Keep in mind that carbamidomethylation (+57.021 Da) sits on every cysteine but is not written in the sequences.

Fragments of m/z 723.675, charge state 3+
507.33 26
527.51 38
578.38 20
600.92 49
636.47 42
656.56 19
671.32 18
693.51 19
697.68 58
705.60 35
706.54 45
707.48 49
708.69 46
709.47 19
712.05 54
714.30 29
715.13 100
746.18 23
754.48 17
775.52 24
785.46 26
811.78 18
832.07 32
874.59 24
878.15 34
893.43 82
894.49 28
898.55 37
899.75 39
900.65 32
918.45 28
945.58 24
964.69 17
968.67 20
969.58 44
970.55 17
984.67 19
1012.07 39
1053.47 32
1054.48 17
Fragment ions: 507.33 y4+, 578.38 y5+ +A, 707.48 y6+ +E, 893.43 y8+ +GE, 1053.47 y9+ +C, 527.51 y9++, 600.92 y10++ +F, 636.47 y11++ +A, 785.46 b6+, 898.55 b7+ +I, 969.58 b8+ +A, 832.07 b14++, 968.67 b16++ +CL, 1012.07 b17++ +S, 894.49 y8+ isotope, 970.55 b8+ isotope, 1054.48 y9+ isotope
Top candidate: LEKPWMIAFCGEEACLSK
Posterior probability: 0.99
Other contenders: none in contention
Modifications: only the fixed ones
Matched intensity: 45%
Backbone bonds with an ion: 10 of 17
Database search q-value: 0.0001
Measured neutral mass: 2168.003 Da
Order taken from the database: L1-M6, G11-E12, C15-L16

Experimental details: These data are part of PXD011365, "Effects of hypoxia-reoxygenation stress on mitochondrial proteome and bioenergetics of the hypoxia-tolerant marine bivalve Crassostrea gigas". The biological source of the sample is Magallana gigas. Experimental condition: material: gill mitochondria; extract: phosphoprotein-enriched mitochondrial proteins. enzyme=trypsin. Expect fragment mass errors of up to 0.5 m/z.